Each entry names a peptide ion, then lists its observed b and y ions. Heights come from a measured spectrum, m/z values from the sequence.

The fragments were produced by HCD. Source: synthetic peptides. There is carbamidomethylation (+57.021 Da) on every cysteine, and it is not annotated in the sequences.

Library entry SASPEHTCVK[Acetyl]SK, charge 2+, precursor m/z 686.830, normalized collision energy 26
147.11 2 y1
159.08 7 b2
234.14 12 y2
246.11 7 b3
404.25 9 y3
451.23 10 y7^2+
564.28 100 y9^2+
607.80 61 y10^2+
609.26 3 b6
613.78 2 b11^2+
643.31 2 y11^2+
663.35 6 y5
710.31 2 b7
764.40 16 y6
901.46 14 y7
969.41 7 b9
1127.55 14 y9
1139.52 10 b10
1226.55 3 b11

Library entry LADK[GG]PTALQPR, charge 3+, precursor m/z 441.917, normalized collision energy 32
136.59 2 y2^2+
175.12 17 y1
185.13 19 b2
272.17 41 y2
300.16 5 b3
391.73 6 y7^2+
400.23 34 y3
512.80 5 y8^2+
513.31 50 y4
542.29 9 b4
584.35 45 y5
685.40 29 y6
782.45 100 y7
811.43 8 b7

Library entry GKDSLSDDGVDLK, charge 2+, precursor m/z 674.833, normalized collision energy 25
147.11 20 y1
186.12 60 b2
260.20 100 y2
301.15 30 b3
375.22 20 y3
388.18 20 b4
501.27 30 b5
531.31 20 y5
646.34 20 y6
703.33 10 b7
761.37 20 y7
818.35 20 b8
848.40 70 y8
961.48 20 y9
1048.52 30 y10
1089.47 60 b11
1163.54 60 y11
1202.55 10 b12

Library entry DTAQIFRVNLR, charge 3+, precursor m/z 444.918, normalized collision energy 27
175.12 3 y1
217.08 9 b2
288.20 1 y2
329.21 2 y5^2+
402.75 10 y6^2+
459.29 22 y7^2+
501.31 1 y4
523.32 41 y8^2+
558.84 100 y9^2+
609.36 4 y10^2+

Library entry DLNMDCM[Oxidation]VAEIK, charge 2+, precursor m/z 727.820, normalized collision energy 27
147.11 31 y1
229.12 36 b2
260.20 36 y2
343.16 61 b3
389.24 25 y3
460.28 35 y4
474.20 5 b4
556.74 8 y9^2+
559.34 14 y5
613.76 28 y10^2+
706.38 16 y6
866.41 35 y7
981.44 100 y8
1112.48 51 y9
1226.52 41 y10

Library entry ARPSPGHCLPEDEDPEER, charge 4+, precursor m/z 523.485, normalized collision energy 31
175.12 12 y1
228.15 4 b2
265.63 60 y4^2+
304.16 21 y2
323.15 5 y5^2+
352.19 5 b7^2+
358.52 2 b10^3+
412.23 5 b4
432.20 39 b8^2+
433.20 25 y3
488.74 58 b9^2+
530.26 100 y4
537.27 4 b10^2+
566.30 4 b6
601.79 22 b11^2+
645.28 16 y5
659.30 39 b12^2+
703.36 9 b7
723.83 11 b13^2+
774.33 3 y6
781.34 10 b14^2+
863.39 7 b8
889.35 4 y7
976.48 20 b9

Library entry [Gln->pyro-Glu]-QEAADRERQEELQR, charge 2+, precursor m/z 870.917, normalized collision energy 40
175.12 100 y1
241.08 16 b2
303.18 18 y2
312.12 49 b3
383.16 10 b4
416.26 52 y3
470.22 9 b8^2+
479.76 10 y7^2+
498.18 9 b5
544.28 22 y8^2+
545.30 35 y4
598.77 11 b10^2+
622.33 61 y9^2+
654.28 30 b6
663.29 18 b11^2+
674.35 19 y5
783.33 13 b7
783.86 53 b13^2+
802.41 38 y6
1087.55 12 y8